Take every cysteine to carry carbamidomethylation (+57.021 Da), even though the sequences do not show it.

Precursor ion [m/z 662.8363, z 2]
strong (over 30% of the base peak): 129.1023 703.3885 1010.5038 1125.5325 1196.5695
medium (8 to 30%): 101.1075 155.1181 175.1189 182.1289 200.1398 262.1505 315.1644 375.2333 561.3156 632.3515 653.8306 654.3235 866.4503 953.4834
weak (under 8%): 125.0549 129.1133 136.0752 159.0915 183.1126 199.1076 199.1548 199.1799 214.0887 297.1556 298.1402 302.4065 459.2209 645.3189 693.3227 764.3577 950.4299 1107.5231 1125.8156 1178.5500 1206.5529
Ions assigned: 175.1189 y1 +R, 262.1505 y2 +S, 375.2333 y3 +L, 561.3156 y4 +W, 632.3515 y5 +A, 703.3885 y6 +A, 866.4503 y7 +Y, 953.4834 y8 +S, 1010.5038 y9 +G, 1125.5325 y10 +D, 1196.5695 y11 +A, 200.1398 b2 +KA, 315.1644 b3 +D, 459.2209 b5 +GS, 693.3227 b7 +YA, 764.3577 b8 +A, 950.4299 b9 +W, 1107.5231 y10-H2O, 1178.5500 y11-H2O, 182.1289 b2-H2O, 183.1126 b2-NH3, 297.1556 b3-H2O, 298.1402 b3-NH3, 101.1075 a1, 653.8306 precursor-H2O++, 654.3235 precursor-NH3++, 129.1133 R immonium, 136.0752 Y immonium, 159.0915 W immonium
Possible peptides: {"KADGSYAAWLSR": "confident, 99%"}
Calculated monoisotopic mass: 1323.6571 Da
Precursor mass error: +0.7 ppm
Intensity explained: 79%
Bonds covered: 11 of 11
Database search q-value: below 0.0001
Measured neutral mass: 1323.658 Da

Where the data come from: organism=Homo sapiens. Experimental condition: material: synovial fluid; clinical group: knee osteoarthritis. The proteins had been digested by trypsin. Acquisition details: instrument Q Exactive HF-X, fragmentation HCD.